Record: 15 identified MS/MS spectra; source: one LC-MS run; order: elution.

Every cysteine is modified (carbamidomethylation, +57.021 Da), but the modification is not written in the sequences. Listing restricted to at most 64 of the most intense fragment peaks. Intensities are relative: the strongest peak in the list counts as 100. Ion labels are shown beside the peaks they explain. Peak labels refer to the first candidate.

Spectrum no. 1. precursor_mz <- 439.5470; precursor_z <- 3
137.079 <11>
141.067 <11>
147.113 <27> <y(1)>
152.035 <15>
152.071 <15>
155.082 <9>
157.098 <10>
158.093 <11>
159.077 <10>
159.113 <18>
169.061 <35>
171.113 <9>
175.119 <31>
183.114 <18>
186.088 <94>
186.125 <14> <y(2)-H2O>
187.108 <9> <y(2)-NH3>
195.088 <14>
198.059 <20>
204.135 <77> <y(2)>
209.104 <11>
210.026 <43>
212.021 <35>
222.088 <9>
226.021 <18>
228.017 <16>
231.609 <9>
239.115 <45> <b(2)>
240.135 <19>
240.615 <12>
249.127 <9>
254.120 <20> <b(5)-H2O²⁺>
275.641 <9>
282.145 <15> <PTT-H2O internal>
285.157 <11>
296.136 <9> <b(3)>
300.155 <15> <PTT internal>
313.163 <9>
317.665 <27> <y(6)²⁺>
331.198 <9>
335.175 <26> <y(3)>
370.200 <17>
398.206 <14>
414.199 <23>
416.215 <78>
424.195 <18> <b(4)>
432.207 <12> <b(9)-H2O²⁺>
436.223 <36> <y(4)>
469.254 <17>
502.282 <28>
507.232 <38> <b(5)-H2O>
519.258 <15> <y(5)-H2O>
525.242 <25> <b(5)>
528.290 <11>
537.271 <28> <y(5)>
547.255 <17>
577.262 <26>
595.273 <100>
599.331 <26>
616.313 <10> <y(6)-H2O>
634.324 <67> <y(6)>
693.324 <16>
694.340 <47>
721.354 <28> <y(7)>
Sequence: THGQTASPTTMGK
How sure: 99%
Next best: none found

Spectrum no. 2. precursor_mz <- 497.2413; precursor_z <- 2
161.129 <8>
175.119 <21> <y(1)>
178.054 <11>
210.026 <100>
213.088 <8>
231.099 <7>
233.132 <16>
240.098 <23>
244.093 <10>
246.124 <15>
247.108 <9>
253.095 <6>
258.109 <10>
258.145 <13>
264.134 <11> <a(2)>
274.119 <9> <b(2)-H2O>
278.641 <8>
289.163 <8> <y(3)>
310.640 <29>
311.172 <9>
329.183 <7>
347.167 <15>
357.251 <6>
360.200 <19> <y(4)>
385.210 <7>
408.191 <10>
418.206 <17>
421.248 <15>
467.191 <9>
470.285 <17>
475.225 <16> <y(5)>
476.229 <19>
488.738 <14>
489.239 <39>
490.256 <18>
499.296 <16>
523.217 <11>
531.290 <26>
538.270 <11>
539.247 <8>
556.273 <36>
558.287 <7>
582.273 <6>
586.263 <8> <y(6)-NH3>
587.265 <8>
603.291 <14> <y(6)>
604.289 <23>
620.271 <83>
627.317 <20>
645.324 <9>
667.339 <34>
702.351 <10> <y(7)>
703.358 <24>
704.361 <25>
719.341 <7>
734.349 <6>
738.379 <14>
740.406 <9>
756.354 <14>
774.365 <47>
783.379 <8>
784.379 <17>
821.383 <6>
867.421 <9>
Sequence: QYVQDAGGR
How sure: 90%
Next best: none found
Protein match: Flagellar associated protein (CHLRE_02g081050v5, A0A2K3E0J7)

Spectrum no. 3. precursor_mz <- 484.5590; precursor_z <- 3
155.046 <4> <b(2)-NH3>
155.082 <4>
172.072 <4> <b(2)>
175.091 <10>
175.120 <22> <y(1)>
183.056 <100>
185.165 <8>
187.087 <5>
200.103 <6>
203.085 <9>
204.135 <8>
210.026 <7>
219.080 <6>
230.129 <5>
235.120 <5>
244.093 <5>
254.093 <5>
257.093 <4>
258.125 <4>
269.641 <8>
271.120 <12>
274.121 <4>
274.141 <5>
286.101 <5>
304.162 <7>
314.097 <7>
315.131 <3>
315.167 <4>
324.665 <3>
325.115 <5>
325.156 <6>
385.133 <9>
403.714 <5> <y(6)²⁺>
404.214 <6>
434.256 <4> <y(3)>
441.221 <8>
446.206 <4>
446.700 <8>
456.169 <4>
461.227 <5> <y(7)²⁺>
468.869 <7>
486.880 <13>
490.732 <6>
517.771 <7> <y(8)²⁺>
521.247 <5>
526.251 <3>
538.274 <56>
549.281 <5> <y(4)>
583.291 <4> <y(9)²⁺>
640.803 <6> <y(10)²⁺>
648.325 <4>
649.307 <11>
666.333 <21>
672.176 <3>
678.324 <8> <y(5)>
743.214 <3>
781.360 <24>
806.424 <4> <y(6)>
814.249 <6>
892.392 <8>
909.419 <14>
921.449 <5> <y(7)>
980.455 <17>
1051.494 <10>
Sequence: GNDMLDKEDMKR
How sure: 90%
Next best: none found
Protein match: Peptidase M50 domain-containing protein (CHLRE_03g206929v5, A0A2K3DZR6)

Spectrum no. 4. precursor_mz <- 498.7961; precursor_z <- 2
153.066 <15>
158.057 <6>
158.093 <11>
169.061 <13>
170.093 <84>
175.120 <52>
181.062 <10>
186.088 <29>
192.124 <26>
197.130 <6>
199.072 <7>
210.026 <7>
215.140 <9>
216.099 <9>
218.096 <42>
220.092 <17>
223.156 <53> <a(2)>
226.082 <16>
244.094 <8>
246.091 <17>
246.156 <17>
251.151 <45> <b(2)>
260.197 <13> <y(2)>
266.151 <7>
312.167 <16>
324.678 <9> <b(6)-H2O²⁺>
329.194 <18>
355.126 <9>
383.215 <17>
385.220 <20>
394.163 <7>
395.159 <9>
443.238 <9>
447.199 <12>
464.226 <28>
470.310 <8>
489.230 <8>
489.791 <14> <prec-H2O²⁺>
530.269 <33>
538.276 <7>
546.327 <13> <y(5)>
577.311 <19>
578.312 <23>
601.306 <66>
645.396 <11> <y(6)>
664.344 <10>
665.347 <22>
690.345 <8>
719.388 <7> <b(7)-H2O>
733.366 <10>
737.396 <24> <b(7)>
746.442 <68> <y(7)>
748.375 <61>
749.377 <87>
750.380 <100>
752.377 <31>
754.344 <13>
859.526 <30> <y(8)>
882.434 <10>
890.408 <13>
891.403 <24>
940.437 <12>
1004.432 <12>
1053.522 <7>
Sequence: HLTVSQALK
How sure: 99%
Next best: none found
Protein match: Citrate transporter-like domain-containing protein (CHLRE_09g395288v5, A0A2K3DEJ2)
Apparently also in the isolation window: NMFASNPGR (2+), giving 175.120 [y(1)]; 246.091 [b(2)]; 329.194 [y(3)]; 443.238 [y(4)]; 530.269 [y(5)]; 601.306 [y(6)]; 748.375 [y(7)]

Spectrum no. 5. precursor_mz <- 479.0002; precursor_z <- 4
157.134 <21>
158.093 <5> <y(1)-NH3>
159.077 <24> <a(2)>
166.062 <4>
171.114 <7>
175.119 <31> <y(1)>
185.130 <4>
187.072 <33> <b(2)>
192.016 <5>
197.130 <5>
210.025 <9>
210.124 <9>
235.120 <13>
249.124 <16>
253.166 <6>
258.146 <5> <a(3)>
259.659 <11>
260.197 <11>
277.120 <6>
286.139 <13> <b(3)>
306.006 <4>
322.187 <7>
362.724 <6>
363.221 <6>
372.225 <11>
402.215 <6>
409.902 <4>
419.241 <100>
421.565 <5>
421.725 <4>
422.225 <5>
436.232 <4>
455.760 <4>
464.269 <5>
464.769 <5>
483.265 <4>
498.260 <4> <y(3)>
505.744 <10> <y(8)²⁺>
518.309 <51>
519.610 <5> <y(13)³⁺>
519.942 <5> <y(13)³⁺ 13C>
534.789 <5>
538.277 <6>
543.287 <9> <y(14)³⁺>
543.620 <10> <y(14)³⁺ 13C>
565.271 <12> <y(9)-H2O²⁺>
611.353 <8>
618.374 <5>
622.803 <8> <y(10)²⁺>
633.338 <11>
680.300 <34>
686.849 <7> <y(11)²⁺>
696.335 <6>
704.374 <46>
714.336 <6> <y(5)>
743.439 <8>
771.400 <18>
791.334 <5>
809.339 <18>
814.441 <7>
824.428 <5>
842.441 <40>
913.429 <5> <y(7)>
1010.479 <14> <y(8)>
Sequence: GEVAAIKPHPAQSEWHR
How sure: 99%
Next best: none found
Protein match: Aldehyde dehydrogenase domain-containing protein (CHLRE_12g501050v5, A0A2K3D385)

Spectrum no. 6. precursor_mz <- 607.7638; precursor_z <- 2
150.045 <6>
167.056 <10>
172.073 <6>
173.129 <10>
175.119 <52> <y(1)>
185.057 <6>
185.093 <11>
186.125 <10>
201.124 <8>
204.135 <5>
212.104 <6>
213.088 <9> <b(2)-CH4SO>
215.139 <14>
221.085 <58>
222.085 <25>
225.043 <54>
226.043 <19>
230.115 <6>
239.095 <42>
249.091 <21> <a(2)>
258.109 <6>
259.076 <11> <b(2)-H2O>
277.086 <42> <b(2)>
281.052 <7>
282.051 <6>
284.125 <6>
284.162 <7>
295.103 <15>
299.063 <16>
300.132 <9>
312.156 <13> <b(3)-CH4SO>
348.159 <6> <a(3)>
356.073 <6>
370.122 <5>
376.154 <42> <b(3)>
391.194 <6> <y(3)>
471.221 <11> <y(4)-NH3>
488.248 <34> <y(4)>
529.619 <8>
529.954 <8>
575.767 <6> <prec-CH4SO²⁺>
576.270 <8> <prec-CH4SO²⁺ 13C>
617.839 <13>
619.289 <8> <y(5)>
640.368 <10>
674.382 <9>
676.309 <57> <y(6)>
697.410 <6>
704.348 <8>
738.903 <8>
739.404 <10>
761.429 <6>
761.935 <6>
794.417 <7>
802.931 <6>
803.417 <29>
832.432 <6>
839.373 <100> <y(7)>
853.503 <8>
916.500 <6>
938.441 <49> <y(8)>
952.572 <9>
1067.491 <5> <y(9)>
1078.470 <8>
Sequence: M(+15.99)EVYGMPTDR
How sure: 99%
Next best: none found
Protein match: Phosphoinositide phospholipase C (plc, I6PEB9)

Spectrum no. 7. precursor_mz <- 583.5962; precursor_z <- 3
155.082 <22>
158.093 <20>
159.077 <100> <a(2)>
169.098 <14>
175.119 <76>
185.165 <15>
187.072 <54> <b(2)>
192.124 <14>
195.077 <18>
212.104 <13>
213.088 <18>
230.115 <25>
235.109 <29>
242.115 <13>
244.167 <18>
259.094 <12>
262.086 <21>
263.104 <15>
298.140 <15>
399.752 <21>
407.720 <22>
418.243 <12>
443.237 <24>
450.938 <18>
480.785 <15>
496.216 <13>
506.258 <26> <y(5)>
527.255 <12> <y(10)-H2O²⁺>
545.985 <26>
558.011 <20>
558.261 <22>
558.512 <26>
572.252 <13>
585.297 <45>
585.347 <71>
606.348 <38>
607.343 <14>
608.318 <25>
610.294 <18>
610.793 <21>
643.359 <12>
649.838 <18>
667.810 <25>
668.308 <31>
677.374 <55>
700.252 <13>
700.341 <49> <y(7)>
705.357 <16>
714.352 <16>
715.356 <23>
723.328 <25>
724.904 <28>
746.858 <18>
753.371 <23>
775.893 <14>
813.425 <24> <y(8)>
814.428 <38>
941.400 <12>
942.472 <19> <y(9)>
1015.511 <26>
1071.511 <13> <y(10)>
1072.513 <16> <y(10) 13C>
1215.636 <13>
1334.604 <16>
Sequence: DATQDFEEIGHSNSAK
How sure: 90%
Next best: none found
Protein match: Uncharacterized protein (CHLRE_16g659350v5, A8J8L3)

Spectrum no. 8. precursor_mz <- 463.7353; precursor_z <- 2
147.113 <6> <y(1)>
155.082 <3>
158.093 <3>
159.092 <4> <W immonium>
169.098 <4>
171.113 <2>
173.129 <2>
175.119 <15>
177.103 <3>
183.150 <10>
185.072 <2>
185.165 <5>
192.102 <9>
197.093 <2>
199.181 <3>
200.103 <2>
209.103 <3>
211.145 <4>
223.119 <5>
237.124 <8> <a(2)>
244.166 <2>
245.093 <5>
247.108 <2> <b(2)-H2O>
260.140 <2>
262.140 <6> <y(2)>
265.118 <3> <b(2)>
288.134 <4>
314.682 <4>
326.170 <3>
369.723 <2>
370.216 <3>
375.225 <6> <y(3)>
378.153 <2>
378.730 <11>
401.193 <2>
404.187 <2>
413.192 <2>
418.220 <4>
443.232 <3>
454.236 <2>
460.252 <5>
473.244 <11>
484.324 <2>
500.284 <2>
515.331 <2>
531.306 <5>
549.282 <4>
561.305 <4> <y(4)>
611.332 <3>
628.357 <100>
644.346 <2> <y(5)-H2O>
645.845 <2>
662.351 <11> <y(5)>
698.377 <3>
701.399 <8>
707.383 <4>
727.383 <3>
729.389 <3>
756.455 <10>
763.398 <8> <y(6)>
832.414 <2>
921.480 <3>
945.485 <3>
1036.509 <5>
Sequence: YTTWLDK
How sure: 99%
Next best: none found
Protein match: Uncharacterized protein (CHLRE_16g692300v5, A0A2K3CSH8)
Apparently also in the isolation window: GIKPLWGR (2+), giving 171.113 [b(2)]; 175.119 [y(1)]; 418.220 [y(3)]; 531.306 [y(4)]; 628.357 [y(5)]; 756.455 [y(6)]

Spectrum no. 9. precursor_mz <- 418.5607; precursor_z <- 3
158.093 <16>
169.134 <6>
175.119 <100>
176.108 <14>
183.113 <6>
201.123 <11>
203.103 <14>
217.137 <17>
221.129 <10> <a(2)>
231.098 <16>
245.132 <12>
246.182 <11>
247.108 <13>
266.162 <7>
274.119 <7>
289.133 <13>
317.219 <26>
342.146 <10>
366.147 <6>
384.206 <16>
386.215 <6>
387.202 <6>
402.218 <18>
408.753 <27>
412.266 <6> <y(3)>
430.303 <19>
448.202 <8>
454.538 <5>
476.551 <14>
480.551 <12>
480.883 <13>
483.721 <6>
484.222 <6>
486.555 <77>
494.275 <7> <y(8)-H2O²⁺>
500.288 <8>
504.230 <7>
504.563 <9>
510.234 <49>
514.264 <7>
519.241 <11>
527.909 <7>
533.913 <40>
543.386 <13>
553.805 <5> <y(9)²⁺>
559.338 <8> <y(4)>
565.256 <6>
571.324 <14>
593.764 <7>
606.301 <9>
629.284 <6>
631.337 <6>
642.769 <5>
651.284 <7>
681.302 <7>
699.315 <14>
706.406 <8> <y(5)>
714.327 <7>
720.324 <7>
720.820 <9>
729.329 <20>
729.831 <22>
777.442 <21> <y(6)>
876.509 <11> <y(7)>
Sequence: FTEVAFFHKK
How sure: 90%
Next best: none found
Protein match: Uncharacterized protein (CHLRE_13g562750v5, A0A2K3CZ18)

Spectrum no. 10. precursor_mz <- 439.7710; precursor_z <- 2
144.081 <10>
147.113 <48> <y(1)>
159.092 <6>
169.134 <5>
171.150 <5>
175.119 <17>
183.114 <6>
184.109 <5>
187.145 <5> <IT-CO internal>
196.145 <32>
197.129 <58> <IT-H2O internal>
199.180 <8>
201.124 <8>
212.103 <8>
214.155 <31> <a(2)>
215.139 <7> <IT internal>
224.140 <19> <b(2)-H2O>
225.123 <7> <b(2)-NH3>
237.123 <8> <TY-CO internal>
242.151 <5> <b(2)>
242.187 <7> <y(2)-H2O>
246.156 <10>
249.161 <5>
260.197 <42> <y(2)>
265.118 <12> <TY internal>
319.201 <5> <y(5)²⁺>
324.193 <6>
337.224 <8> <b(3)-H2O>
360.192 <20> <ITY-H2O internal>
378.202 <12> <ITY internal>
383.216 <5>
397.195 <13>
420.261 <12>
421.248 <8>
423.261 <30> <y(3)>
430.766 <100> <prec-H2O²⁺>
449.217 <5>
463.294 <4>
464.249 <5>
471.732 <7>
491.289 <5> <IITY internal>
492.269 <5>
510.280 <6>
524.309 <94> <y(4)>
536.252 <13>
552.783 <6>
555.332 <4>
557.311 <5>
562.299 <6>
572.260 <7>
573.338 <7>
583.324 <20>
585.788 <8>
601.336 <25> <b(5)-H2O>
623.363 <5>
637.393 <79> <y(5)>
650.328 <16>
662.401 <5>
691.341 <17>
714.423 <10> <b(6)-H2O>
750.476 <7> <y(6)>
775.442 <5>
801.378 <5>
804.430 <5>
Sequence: QIITYLK
How sure: 99%
Next best: none found
Protein match: Lhc-like protein Lhl4 (Lhl4, Q5W9T0)

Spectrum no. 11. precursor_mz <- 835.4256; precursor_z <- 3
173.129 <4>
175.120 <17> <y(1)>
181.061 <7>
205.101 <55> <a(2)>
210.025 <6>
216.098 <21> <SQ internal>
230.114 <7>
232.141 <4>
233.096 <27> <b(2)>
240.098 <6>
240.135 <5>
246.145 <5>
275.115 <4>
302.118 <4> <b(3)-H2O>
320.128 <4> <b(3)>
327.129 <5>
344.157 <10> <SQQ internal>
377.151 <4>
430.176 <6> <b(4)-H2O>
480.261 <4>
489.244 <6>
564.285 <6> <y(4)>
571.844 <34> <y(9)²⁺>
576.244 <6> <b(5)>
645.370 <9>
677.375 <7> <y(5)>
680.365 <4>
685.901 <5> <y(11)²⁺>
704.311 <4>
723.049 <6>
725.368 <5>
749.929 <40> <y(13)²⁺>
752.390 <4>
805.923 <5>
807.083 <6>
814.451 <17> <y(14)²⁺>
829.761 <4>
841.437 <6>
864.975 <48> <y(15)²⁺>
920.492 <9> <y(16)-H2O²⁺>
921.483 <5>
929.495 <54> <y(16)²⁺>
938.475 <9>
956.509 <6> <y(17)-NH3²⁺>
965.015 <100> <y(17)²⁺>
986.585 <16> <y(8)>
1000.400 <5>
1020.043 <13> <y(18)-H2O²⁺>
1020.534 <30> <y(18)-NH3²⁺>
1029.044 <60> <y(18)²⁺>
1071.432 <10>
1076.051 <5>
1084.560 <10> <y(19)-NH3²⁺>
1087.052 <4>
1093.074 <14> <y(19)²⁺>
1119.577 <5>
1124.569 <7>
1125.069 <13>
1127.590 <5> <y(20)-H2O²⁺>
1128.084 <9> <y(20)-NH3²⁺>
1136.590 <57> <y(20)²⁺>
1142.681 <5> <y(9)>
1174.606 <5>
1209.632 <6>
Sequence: TMSQQAETEGALDRPIVLFNQR
How sure: 99%
Next best: none found
Protein match: Uncharacterized protein (CHLRE_17g739550v5, A8IR01)

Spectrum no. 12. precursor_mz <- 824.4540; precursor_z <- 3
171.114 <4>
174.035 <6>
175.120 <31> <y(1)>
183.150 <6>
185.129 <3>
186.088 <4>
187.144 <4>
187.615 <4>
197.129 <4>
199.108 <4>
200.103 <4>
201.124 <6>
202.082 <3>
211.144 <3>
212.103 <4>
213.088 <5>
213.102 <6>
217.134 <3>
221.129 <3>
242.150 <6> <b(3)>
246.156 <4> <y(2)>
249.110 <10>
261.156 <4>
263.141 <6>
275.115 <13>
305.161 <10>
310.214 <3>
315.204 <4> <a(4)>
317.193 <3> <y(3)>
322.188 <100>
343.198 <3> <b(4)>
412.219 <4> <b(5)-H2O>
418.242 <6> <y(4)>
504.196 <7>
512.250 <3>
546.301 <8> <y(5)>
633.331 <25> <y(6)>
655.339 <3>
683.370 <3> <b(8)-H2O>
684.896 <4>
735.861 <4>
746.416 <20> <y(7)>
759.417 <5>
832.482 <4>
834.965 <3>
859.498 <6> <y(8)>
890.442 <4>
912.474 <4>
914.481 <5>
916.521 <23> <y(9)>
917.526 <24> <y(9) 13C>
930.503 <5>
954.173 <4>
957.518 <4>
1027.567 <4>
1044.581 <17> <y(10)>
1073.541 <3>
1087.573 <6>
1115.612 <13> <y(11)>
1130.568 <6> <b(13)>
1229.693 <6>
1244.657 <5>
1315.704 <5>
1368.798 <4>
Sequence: AAVTSGTLSGLGDLLAQGLLSQTAAR
How sure: 99%
Next best: none found
Protein match: Uncharacterized protein (CHLRE_16g683750v5, A8IS66)

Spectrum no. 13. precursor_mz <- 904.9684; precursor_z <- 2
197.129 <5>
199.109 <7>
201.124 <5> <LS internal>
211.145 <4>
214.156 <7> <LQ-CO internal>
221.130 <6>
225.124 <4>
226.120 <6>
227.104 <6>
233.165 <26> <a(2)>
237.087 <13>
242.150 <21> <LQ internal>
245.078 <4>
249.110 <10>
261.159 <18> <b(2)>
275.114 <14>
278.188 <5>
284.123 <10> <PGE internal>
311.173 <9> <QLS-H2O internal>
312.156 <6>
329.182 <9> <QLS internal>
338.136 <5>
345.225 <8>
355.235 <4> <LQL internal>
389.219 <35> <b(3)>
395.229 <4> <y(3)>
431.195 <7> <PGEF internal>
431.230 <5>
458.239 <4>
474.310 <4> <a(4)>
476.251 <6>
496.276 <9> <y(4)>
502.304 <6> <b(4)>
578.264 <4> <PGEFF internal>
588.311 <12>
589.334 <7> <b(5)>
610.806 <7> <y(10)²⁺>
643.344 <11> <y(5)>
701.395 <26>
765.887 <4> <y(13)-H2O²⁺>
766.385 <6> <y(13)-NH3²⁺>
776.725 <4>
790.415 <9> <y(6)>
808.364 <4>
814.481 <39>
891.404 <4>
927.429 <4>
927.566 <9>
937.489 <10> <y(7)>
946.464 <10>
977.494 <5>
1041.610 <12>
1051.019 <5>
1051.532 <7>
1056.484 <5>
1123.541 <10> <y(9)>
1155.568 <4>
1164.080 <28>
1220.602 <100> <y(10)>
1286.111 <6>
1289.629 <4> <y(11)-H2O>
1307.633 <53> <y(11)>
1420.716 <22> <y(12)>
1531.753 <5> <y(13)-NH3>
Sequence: FLQLSPGEFFFTTFK
How sure: 99%
Next best: none found
Protein match: Sec-independent protein translocase protein TatC (CHLRE_03g145887v5, A0A2K3DVD4)

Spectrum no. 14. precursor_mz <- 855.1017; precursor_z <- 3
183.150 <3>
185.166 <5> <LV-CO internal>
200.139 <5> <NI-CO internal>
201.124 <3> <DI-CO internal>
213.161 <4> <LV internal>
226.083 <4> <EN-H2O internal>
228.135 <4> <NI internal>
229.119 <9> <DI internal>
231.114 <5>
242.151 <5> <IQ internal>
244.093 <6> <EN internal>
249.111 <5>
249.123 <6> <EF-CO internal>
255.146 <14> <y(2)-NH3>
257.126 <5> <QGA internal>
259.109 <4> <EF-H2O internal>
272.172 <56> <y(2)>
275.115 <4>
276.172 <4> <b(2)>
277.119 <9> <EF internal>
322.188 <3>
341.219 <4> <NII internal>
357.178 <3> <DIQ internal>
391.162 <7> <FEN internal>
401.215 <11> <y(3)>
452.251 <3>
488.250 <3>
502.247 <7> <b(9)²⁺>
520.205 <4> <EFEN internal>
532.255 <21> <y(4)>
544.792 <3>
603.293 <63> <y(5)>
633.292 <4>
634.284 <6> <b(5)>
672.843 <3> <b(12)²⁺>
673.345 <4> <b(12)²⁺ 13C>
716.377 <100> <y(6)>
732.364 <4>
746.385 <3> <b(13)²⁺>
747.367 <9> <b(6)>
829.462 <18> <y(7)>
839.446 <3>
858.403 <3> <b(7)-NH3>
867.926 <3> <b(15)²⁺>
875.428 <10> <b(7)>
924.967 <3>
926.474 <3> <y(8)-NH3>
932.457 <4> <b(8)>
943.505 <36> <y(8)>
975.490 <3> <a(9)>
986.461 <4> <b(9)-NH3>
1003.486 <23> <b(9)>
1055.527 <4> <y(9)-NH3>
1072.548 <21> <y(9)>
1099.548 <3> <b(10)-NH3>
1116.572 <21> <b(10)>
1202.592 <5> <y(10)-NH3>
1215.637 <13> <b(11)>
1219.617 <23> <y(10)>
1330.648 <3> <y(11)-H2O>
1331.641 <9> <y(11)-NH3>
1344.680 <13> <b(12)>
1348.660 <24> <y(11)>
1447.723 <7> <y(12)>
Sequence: FKENDIQGALVEFENIIAMEPR
How sure: 99%
Next best: none found
Protein match: PDZ domain-containing protein (CHLRE_01g031100v5, A0A2K3E6S5)

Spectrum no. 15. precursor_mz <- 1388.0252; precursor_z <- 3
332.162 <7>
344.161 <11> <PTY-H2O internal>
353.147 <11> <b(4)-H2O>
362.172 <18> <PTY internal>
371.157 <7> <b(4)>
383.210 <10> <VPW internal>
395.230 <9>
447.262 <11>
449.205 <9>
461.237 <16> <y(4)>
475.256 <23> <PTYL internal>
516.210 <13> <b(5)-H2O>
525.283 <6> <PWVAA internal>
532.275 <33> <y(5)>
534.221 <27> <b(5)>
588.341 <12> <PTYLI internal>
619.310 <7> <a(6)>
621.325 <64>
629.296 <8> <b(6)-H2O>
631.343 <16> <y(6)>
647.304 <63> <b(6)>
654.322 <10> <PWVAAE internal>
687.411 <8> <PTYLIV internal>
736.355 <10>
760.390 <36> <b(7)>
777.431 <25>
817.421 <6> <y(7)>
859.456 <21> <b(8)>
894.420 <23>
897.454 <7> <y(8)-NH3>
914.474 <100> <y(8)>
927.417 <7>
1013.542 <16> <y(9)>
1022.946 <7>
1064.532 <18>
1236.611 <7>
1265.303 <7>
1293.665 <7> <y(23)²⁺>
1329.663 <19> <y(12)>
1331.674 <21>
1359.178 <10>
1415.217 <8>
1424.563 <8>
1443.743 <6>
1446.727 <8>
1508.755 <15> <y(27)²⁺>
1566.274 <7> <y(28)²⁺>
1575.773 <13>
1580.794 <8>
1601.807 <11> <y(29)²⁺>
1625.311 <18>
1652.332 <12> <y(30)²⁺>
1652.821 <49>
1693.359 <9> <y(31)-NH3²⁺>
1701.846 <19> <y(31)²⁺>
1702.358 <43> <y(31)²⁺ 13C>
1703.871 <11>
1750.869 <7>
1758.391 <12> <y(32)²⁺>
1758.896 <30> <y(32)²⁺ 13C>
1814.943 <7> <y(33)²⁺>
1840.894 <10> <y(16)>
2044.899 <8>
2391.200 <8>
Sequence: GDPTYLIVTADSTIEKYGLNAVCTHLGCVVPWVAAENK
How sure: 90%
Next best: none found
Protein match: Cytochrome b6-f complex iron-sulfur subunit, chloroplastic (petC, P49728)

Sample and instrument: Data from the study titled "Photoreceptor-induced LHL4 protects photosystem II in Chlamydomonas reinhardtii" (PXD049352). The sample under study is from Chlamydomonas reinhardtii. Digest: trypsin. Measured on Orbitrap Exploris 480.